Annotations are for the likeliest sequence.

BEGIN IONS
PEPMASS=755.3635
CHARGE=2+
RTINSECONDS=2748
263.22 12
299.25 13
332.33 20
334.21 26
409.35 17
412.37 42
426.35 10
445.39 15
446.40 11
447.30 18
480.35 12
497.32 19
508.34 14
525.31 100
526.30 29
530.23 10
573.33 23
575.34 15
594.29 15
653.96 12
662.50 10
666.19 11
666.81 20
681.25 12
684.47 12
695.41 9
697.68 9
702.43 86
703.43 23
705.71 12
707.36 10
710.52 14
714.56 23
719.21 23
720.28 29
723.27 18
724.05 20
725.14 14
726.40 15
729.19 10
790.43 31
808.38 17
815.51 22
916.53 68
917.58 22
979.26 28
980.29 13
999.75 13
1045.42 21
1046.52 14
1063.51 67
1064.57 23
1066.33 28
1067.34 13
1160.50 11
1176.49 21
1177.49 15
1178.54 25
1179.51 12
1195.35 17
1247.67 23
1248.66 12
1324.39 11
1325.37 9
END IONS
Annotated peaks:
332.33	y(3)
445.39	y(4)
573.33	y(5)
702.43	y(6)
815.51	y(7)
916.53	y(8)
1063.51	y(9)
1176.49	y(10)
1247.67	y(11)
263.22	b(2)
334.21	b(3)
447.30	b(4)
594.29	b(5)
695.41	b(6)
808.38	b(7)
1178.54	b(10)
790.43	b(7)-H2O
1160.50	b(10)-H2O
703.43	y(6) 13C
917.58	y(8) 13C
1064.57	y(9) 13C
1177.49	y(10) 13C
1179.51	b(10) 13C
1248.66	y(11) 13C
Candidates: {"DM[Oxidation]ALM[Oxidation]TIEQINAK": "very high, 99%"}
Precursor neutral mass: 1508.712 Da; Order not fixed by the main ion series: D1-M2, N11-K13

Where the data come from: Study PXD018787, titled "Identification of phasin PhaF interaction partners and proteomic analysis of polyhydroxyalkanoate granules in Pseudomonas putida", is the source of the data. The sample analysed here came from Pseudomonas putida KT2440. Peptides were generated by digestion with trypsin. MS instrument: LTQ Orbitrap Velos | fragmentation: CID. Low-resolution MS/MS; allow 0.5 m/z on fragment masses.